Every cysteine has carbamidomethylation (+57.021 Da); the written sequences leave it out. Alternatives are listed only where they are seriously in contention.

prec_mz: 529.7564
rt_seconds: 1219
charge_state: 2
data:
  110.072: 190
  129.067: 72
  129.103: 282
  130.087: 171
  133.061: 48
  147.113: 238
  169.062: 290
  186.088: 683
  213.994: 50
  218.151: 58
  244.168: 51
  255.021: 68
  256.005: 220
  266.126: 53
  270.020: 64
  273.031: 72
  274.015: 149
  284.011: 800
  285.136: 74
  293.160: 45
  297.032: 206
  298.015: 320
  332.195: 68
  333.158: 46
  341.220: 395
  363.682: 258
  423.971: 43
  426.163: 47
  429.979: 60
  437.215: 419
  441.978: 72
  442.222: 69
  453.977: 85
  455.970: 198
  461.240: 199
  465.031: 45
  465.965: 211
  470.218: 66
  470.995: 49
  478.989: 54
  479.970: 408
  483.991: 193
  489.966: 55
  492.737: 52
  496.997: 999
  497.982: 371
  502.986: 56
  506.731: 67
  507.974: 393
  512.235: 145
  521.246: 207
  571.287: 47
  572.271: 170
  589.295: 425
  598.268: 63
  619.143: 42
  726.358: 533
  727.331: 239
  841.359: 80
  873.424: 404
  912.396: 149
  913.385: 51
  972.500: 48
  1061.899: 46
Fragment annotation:
147.113 → y1
218.151 → y2
332.195 → y3
461.240 → y4
589.295 → y5
726.358 → y6
363.682 → y6++
873.424 → y7
437.215 → y7++
186.088 → b2
333.158 → b3
470.218 → b4
598.268 → b5
841.359 → b7
912.396 → b8
129.103 → y1-H2O
130.087 → y1-NH3
571.287 → y5-H2O
572.271 → y5-NH3
492.737 → y8-NH3++
169.062 → b2-NH3
442.222 → a4
521.246 → prec-NH3++
266.126 → int HQ
285.136 → int FH
110.072 → imm(H)
Proposed peptide: GQFHQENAK
Probability: 99%
Modifications: none | Calculated monoisotopic mass: 1057.4941 Da | Protein: KN motif and ankyrin repeat domain-containing protein 4 (KANK4, Q5T7N3) | Neutral mass: 1057.498 Da | Residues whose order the peaks leave open: G1-Q2

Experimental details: The sample under study is from Homo sapiens. Fragmented by HCD.